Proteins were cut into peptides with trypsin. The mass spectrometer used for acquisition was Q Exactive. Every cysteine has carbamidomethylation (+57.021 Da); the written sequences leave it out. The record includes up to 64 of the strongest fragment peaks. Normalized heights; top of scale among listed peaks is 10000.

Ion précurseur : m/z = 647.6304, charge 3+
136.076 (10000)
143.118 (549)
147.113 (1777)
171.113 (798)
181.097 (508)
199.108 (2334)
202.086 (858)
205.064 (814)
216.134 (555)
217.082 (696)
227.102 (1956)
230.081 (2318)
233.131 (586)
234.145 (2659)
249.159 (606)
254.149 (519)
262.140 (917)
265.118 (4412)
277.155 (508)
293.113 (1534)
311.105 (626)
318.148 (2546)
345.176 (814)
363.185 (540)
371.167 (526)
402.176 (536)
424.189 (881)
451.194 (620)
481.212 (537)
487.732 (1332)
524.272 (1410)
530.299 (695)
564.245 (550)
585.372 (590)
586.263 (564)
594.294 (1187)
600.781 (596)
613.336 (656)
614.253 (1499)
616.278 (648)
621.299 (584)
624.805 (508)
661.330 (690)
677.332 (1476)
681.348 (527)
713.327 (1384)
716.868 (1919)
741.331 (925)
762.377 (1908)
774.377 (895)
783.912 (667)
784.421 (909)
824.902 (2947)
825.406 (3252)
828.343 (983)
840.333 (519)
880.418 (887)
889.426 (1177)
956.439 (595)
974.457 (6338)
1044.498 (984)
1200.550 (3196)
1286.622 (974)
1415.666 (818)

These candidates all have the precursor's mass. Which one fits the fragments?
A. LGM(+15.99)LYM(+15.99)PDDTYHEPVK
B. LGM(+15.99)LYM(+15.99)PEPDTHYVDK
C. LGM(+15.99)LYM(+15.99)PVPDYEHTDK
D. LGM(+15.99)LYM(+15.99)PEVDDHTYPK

It is B, LGM(+15.99)LYM(+15.99)PEPDTHYVDK. How many b and y ions does each candidate match? 7 for A, 13 for B, 9 for C and 9 for D.

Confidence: 0.99
Labelled peaks: [(147.113, "y1"), (262.140, "y2"), (524.272, "y4"), (661.330, "y5"), (762.377, "y6"), (974.457, "y8"), (487.732, "y8^2"), (1200.550, "y10"), (600.781, "y10^2"), (171.113, "b2"), (318.148, "b3"), (594.294, "b5"), (741.331, "b6"), (956.439, "y8-H2O"), (254.149, "b3-CH4SO"), (530.299, "b5-CH4SO"), (677.332, "b6-CH4SO"), (143.118, "a2"), (402.176, "THY internal"), (424.189, "M(+15.99)LY internal"), (451.194, "PDTH internal"), (481.212, "GM(+15.99)LY internal"), (614.253, "PDTHY internal"), (713.327, "PDTHYV internal"), (136.076, "imm. Y")]